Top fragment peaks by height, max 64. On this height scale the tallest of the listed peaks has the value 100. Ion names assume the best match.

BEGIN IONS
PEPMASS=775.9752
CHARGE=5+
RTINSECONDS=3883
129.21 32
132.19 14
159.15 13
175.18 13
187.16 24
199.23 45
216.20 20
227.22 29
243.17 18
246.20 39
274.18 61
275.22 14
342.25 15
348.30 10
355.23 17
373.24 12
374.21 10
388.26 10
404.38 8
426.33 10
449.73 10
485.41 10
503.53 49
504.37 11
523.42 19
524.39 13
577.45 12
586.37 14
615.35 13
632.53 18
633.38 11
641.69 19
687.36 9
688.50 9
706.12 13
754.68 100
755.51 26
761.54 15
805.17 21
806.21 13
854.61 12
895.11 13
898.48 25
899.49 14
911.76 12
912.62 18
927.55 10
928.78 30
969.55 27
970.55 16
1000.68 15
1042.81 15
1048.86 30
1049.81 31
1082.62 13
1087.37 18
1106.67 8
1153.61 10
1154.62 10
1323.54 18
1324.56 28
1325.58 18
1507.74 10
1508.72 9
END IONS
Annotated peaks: 159.15 [imm W]; 175.18 [y1]; 246.20 [a2]; 274.18 [b2]; 355.23 [b3-H2O]; 373.24 [b3]; 404.38 [y3]; 485.41 [y4-H2O or y8++]; 503.53 [y4]; 504.37 [y4 13C]; 577.45 [y10++]; 615.35 [b5]; 632.53 [y5]; 761.54 [y6]; 898.48 [y7]; 899.49 [y7 13C]; 912.62 [y16++]; 969.55 [y8]; 970.55 [y8 13C]; 1042.81 [y18++]; 1082.62 [y9]; 1106.67 [b9]; 1153.61 [y10]
Peptide call: SWVNQM[Oxidation]ESQTGEASKLPYDVTPEQ[Deamidated]ALAHEEVKTR
How sure: 55%
Also possible: SWVNQM[Oxidation]ESQTGEASKLPYDVTPEQALAHEEVKTR picked at isotope +1 [20%]; SWVNQM[Oxidation]ESQ[Deamidated]TGEASKLPYDVTPEQALAHEEVKTR [10%]
Protein: Ras GTPase-activating-like protein IQGAP1 (IQGAP1, P46940); Location: 1097-1130; Protein's organism: Homo sapiens; Neutral mass: 3874.840 Da

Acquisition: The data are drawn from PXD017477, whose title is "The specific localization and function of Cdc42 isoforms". Derived from Homo sapiens. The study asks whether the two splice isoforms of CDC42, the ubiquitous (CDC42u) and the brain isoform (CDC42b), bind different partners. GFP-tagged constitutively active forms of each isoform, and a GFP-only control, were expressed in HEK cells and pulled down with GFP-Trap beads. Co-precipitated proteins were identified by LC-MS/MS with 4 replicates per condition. Recorded for this sample: strain: HEK; material: cell lysate; extract: GFP-Trap immunoprecipitation, on-bead trypsin/LysC digest; time: 2 days after transfection. Digestion enzyme: trypsin. The instrument was Orbitrap Fusion, and the fragmentation method was HCD. The fragment scans are low resolution (about ±0.5 m/z).